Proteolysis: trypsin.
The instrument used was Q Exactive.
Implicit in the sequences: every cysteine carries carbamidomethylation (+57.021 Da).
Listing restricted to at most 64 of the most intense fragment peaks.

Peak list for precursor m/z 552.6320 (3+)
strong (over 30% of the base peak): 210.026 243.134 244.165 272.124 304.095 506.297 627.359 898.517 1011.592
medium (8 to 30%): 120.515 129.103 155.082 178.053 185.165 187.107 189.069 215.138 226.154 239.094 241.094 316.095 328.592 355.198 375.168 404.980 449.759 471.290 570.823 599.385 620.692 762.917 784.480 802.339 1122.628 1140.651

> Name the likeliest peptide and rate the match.
MGDVLEINNAKVQPK (confidence 0.99)

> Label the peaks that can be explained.
y1-H2O = 129.103 | b2 = 189.069 | int. LE-CO = 215.138 | y2-H2O = 226.154 | int. LE = 243.134 | y2 = 244.165 | int. GDV = 272.124 | b3 = 304.095 | y3-NH3 = 355.198 | y8 2+ = 449.759 | y4 = 471.290 | y9 2+ = 506.297 | y10 2+ = 570.823 | y5 = 599.385 | y11 2+ = 627.359 | y14 2+ = 762.917 | y7 = 784.480 | y8 = 898.517 | y9 = 1011.592 | y10-H2O = 1122.628 | y10 = 1140.651